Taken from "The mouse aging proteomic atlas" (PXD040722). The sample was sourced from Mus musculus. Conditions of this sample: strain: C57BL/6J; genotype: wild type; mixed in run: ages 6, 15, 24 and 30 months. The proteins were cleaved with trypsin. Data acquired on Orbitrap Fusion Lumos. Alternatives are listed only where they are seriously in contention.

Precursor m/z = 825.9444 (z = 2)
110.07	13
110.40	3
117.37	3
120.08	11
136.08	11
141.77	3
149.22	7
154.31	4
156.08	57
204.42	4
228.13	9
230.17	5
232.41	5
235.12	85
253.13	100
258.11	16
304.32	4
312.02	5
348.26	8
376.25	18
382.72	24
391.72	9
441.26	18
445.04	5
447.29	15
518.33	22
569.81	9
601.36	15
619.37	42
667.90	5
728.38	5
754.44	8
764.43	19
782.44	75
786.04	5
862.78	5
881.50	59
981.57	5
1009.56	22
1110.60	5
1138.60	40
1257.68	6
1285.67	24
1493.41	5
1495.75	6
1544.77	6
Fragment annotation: imm(H) at 110.07, imm(F) at 120.08, imm(Y) at 136.08, y1 at 156.08, int VQ at 228.13, y2-H2O at 235.12, y2 at 253.13, int QE at 258.11, a1 at 348.26, b1 at 376.25, b2 at 447.29, b3 at 518.33, b4-H2O at 601.36, b4 at 619.37, a5 at 754.44, b5-H2O at 764.43, b5 at 782.44, b6 at 881.50, a7 at 981.57, b7 at 1009.56, b8 at 1138.60, a9 at 1257.68, b9 at 1285.67
Matches: {"(tmtpro)-AAATYVQEFLPH": 0.99}
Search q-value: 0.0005
Protein match: Phosphorylase b kinase regulatory subunit alpha, skeletal muscle isoform (Phka1, P18826)
Observed mass: 1649.874 Da